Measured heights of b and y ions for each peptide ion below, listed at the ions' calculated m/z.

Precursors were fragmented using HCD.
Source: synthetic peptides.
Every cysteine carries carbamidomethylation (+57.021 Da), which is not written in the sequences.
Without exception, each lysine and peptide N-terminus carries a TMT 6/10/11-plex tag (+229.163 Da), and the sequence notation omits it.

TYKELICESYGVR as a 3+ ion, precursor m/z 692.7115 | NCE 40
175.12	100	y1
274.19	6	y2
331.22	28	b1
426.27	11	b3 2+
490.79	75	b4 2+
494.27	23	y4
547.34	54	b5 2+
581.30	43	y5
603.88	39	b6 2+
683.89	22	b7 2+
710.35	10	y6
748.42	29	b8 2+
791.93	26	y11 2+
870.38	36	y7
873.46	16	y12 2+
901.97	10	b11 2+
951.51	16	b12 2+
980.58	7	b4
983.46	25	y8
1093.67	6	b5
1096.55	24	y9
1225.59	16	y10

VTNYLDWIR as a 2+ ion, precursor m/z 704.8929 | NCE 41
175.12	76	y1
288.20	10	y2
329.24	28	b1
430.29	13	b2
474.28	100	y3
544.33	40	b3
589.31	6	y4
702.39	5	y5
707.39	34	b4
820.48	11	b5
865.46	3	y6
935.50	80	b6
979.50	6	y7
1080.55	20	y8
1121.58	4	b7

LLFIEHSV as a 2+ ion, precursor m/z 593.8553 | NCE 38
118.09	3	y1
205.12	7	y2
342.18	16	y3
343.25	22	b1
456.34	33	b2
471.22	2	y4
491.80	28	b6 2+
535.32	17	b7 2+
603.41	79	b3
716.49	53	b4
845.53	100	b5
982.59	1	b6

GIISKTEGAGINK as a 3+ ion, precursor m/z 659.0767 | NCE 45
287.19	92	b1
376.28	50	y1
400.28	100	b2
479.33	11	b5 2+
490.32	53	y2
513.36	50	b3
529.85	5	b6 2+
594.37	15	b7 2+
600.39	31	b4
603.40	10	y3
622.88	14	b8 2+
658.40	17	b9 2+
660.42	31	y4
686.91	24	b10 2+
688.42	4	y9 2+
731.46	15	y5
731.94	6	y10 2+
743.46	5	b11 2+
788.48	40	y6
917.53	14	y7
957.65	3	b5
1018.57	20	y8
1187.74	6	b7
1244.76	4	b8
1315.80	3	b9
1372.82	3	b10

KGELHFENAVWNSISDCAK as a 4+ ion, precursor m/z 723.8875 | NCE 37
304.18	6	y3 2+
341.88	2	b5 3+
376.28	34	y1
387.25	3	b3 2+
390.91	3	b6 3+
433.92	8	b7 3+
443.79	4	b4 2+
447.31	29	y2
471.93	43	b8 3+
495.61	51	b9 3+
512.32	28	b5 2+
528.64	6	b10 3+
585.86	13	b6 2+
587.43	2	b1
590.66	5	b11 3+
607.34	30	y3
628.68	6	b12 3+
650.38	23	b7 2+
657.69	4	b13 3+
695.38	1	b14 3+
707.40	62	b8 2+
722.37	19	y4
742.92	100	b9 2+
773.49	4	b3
792.45	67	b10 2+
809.40	69	y5
885.49	5	b11 2+
886.58	4	b4
922.49	8	y6
942.51	6	b12 2+
986.03	3	b13 2+
1009.52	6	y7
1123.56	4	y8
1309.64	1	y9